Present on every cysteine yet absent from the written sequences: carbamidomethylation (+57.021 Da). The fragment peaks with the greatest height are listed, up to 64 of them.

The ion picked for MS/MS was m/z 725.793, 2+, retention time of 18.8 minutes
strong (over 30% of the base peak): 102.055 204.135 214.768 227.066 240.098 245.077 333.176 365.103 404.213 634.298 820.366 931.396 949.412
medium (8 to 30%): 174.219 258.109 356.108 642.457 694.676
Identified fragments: 204.14 (y2); 333.18 (y3); 404.21 (y4); 634.30 (y6); 820.37 (y8); 949.41 (y9); 245.08 (b2); 931.40 (y9-H2O); 227.07 (b2-H2O); 356.11 (b3-H2O); 102.06 (a1); 240.10 (internal-EQ-H2O); 258.11 (internal-EQ)
Match: EDEQEGETEAEGK 99%
Chemical formula: C56H87N15O30; Intensity explained: 76%; Backbone bonds with an ion: 7 of 12; Species: Mus musculus; Neutral mass: 1449.571 Da; Stretches of unproven order: E1-D2, E3-Q4, G6-E7, T8-E9, G12-K13

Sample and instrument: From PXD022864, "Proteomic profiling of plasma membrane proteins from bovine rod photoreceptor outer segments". Species in the dataset: Bos taurus and Mus musculus. The sample: material: retina serial section; section number: 4. For digestion, trypsin was used. The instrument was Q Exactive HF, and the fragmentation method was HCD.